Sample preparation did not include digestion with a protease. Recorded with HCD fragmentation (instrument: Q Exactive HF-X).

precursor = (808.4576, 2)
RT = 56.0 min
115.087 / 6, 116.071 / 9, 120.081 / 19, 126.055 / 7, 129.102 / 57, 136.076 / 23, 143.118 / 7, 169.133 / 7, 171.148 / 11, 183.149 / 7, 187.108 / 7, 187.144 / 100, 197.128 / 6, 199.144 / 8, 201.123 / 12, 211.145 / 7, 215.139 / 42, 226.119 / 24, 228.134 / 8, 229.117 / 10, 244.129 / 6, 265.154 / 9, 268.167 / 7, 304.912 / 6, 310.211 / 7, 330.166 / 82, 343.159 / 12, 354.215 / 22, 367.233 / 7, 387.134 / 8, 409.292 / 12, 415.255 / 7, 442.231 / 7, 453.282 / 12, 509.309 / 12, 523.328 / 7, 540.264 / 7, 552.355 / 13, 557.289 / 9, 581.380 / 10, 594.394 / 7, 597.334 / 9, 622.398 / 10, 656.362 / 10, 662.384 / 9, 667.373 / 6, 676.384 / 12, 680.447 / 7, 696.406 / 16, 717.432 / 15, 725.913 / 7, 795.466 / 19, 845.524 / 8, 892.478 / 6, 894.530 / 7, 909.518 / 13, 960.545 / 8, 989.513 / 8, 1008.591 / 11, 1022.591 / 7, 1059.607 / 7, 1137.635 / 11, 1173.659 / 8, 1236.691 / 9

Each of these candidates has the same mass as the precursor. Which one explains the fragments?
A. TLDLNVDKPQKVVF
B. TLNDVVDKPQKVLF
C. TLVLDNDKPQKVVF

It is A, TLDLNVDKPQKVVF. Matched b and y ions per candidate: 12 for A, 2 for B and 8 for C.

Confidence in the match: 0.99
Explained peaks: 187.144 [a2], 330.166 [b3], 215.139 [b2], 226.119 [int(PQ)], 354.215 [int(KPQ)], 120.081 [imm. F], 717.432 [y6], 453.282 [int(PQKV)], 201.123 [int(LD-CO)], 676.384 [b12^2], 343.159 [int(DLN)], 171.148 [int(VV-CO)], 656.362 [b6], 229.117 [int(LD)], 265.154 [y2], 557.289 [b5], 199.144 [int(VV)], 845.524 [y7], 960.545 [y8], 1173.659 [y10], 228.134 [int(LN)], 725.913 [b13^2], 540.264 [b5-NH3], 442.231 [int(DLNV)], 1059.607 [y9], 197.128 [b2-H2O], 244.129 [int(DK)], 667.373 [b12-H2O^2]